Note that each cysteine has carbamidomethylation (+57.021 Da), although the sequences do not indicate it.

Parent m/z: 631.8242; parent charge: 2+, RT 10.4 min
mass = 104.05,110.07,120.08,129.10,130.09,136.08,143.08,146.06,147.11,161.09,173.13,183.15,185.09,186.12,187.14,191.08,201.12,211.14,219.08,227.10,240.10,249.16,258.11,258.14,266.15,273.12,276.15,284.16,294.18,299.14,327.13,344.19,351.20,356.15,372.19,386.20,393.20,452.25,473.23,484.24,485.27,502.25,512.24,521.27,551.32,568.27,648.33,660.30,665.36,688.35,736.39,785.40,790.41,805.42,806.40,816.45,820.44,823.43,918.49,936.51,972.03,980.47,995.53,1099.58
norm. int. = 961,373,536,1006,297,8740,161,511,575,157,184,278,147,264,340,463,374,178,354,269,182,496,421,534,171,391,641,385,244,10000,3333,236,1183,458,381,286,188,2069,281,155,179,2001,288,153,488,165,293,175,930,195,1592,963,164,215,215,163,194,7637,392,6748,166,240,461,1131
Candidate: YYISANVTGFK (high, 99%)
Modifications: none; Molecular formula: C60H87N13O17; Calculated mass: 1261.6343 Da; Backbone bonds with an ion: 10 of 10; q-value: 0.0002; Observed mass: 1261.634 Da; Order taken from the database: none
Fragment assignments:
- imm(F), 120.08
- y(1)-H2O, 129.10
- y(1)-NH3, 130.09
- imm(Y), 136.08
- y(1), 147.11
- internal IS-CO, 173.13
- internal IS, 201.12
- internal VTG, 258.14
- internal SAN, 273.12
- y(2), 294.18
- a(2), 299.14
- b(2), 327.13
- y(3), 351.20
- internal SANV, 372.19
- internal ISAN, 386.20
- y(4), 452.25
- y(5), 551.32
- y(6)-NH3, 648.33
- y(6), 665.36
- y(7), 736.39
- y(8)-H2O, 805.42
- y(8)-NH3, 806.40
- y(8), 823.43
- y(9), 936.51
- y(10), 1099.58

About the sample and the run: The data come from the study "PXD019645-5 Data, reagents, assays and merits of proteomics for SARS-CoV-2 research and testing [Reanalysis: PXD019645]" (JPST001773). Proteolysis: trypsin. The instrument used was Orbitrap Fusion Lumos.